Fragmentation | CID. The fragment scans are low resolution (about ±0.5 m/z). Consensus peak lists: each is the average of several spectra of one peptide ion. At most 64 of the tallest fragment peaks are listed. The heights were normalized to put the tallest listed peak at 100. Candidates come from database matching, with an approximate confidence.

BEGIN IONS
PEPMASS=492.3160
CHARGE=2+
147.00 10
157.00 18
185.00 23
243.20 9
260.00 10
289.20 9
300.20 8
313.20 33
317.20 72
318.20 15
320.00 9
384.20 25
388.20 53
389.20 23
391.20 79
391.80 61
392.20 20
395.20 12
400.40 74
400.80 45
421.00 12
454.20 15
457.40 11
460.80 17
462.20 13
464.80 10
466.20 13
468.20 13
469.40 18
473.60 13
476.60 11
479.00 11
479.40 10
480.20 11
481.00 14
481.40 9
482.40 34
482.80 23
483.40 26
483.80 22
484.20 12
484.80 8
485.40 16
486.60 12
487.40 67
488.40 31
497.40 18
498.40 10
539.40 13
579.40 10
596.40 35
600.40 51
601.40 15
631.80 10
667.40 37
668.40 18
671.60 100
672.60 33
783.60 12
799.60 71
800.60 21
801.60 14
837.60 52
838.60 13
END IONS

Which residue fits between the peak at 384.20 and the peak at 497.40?
The spacing of 113.20 matches leucine or isoleucine (L/I), whose residue mass is 113.08.

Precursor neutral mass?
Evaluating 2 × (m/z − 1.00728) gives 982.617 Da.

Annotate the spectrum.
147.00,y1 +K
317.20,y3 +GL
388.20,y4 +A
487.40,y5 +V
600.40,y6 +L
671.60,y7 +A
799.60,y8 +Q
400.40,y8 2+
185.00,b2 +AL
313.20,b3 +Q
384.20,b4 +A
497.40,b5 +L
596.40,b6 +V
667.40,b7 +A
837.60,b9 +GL
243.20,y2-NH3
300.20,y3-NH3
579.40,b6-NH3
601.40,y6 M+1
668.40,b7 M+1
672.60,y7 M+1
800.60,y8 M+1
838.60,b9 M+1

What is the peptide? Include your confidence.
ALQALVAGLK
Est. probability: 99%

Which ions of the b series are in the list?
b2, b3, b4, b5, b6, b7 and b9.

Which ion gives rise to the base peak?
m/z 671.60, ion y7, the last 7 residues (ALVAGLK), charge 1+.